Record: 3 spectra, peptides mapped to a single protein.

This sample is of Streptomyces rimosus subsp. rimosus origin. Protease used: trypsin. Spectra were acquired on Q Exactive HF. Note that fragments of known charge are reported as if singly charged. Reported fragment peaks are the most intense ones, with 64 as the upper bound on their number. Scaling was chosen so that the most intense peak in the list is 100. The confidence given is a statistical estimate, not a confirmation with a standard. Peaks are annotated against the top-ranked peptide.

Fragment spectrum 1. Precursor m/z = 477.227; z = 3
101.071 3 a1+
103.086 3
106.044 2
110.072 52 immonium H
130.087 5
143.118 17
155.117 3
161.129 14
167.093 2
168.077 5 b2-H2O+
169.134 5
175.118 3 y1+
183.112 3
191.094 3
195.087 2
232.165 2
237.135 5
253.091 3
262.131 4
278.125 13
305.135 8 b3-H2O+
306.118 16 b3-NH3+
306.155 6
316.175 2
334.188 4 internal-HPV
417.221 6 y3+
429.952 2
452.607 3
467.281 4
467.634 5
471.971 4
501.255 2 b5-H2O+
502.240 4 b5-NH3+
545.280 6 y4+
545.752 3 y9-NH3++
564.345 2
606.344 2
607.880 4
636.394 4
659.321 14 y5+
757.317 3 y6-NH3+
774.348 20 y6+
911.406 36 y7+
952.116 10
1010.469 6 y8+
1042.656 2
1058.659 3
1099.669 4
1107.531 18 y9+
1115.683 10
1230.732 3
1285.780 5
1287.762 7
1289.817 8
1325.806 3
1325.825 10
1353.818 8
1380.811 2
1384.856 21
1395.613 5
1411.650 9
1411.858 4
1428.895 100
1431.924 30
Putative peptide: QGHPVHDNQNQR
Confidence in the match: 99%
Close rivals: -

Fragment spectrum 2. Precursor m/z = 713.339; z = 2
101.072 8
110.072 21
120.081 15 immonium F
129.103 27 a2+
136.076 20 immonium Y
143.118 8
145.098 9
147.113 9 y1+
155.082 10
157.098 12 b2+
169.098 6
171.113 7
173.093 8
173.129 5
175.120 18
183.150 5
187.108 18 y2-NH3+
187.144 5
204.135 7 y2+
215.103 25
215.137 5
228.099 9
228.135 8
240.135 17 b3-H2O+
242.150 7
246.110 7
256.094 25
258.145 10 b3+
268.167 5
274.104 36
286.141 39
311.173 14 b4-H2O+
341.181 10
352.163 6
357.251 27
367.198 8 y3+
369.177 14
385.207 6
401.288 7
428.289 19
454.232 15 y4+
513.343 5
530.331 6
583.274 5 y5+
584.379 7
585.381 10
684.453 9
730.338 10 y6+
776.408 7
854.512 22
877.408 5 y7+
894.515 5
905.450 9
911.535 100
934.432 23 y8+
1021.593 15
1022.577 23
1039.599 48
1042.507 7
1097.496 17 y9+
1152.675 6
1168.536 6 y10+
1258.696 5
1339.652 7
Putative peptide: GVTAYGFFESYGK
Confidence in the match: 99%
Close rivals: -

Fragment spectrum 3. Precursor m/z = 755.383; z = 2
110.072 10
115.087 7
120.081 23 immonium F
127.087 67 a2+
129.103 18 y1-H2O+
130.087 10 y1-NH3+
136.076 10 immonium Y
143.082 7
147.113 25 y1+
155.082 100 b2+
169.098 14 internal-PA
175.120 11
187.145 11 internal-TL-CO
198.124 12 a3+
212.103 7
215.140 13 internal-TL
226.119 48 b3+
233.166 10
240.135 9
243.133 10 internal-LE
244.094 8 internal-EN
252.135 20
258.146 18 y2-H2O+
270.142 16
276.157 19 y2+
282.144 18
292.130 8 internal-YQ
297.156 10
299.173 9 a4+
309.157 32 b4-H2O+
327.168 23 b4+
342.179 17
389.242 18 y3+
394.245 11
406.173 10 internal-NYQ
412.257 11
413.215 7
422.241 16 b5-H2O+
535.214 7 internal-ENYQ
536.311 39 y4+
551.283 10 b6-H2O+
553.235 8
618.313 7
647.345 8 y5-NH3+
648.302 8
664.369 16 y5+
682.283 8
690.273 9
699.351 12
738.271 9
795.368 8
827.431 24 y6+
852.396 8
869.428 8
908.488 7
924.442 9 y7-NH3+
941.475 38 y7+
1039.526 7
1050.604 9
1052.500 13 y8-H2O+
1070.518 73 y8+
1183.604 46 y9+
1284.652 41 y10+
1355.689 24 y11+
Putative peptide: GPATLENYQFLEK
Confidence in the match: 99%
Close rivals: -

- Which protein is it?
  catalase (katA1, A0ABY3YXX9).

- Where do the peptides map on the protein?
  QGHPVHDNQNQR (22-33), GPATLENYQFLEK (39-51), GVTAYGFFESYGK (69-81).

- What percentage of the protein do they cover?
  Sequence coverage is 7% (38 of 552 residues).